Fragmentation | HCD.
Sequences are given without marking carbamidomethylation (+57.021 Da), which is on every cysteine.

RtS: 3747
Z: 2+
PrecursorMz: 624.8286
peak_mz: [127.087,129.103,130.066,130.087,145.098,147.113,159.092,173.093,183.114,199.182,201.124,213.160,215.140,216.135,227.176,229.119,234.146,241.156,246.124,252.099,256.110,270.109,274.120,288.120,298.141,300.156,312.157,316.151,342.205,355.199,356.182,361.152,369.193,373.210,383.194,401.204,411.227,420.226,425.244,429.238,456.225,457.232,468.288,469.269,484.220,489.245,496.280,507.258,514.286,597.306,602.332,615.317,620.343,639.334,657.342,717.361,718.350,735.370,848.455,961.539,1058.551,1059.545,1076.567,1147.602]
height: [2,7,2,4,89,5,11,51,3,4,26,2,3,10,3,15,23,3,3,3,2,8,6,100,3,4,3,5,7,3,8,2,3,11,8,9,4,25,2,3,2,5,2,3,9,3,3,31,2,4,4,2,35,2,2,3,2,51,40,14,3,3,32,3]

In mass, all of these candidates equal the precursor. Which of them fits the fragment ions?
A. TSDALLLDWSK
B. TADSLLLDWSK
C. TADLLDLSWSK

The answer is C.

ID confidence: 99%
Matched peaks: 129.103 = y1-H2O+, 130.087 = y1-NH3+, 145.098 = a2+, 147.113 = y1+, 159.092 = immonium W, 173.093 = b2+, 183.114 = int. LS-H2O, 199.182 = int. LL-CO, 201.124 = int. LS, 216.135 = y2-H2O+, 227.176 = int. LL, 229.119 = int. DL, 234.146 = y2+, 246.124 = int. SW-CO, 256.110 = int. SW-H2O, 270.109 = b3-H2O+, 274.120 = int. SW, 288.120 = b3+, 298.141 = int. DLS-H2O, 300.156 = int. ADL, 316.151 = int. DLS, 342.205 = int. DLL, 361.152 = int. SWS, 373.210 = a4+, 383.194 = b4-H2O+, 401.204 = b4+, 420.226 = y3+, 429.238 = int. LDLS, 457.232 = int. DLLD, 489.245 = y4-H2O+, 496.280 = b5-H2O+, 507.258 = y4+, 514.286 = b5+, 602.332 = y5-H2O+, 620.343 = y5+, 717.361 = y6-H2O+, 718.350 = y6-NH3+, 735.370 = y6+, 848.455 = y7+, 961.539 = y8+, 1058.551 = y9-H2O+, 1059.545 = y9-NH3+, 1076.567 = y9+, 1147.602 = y10+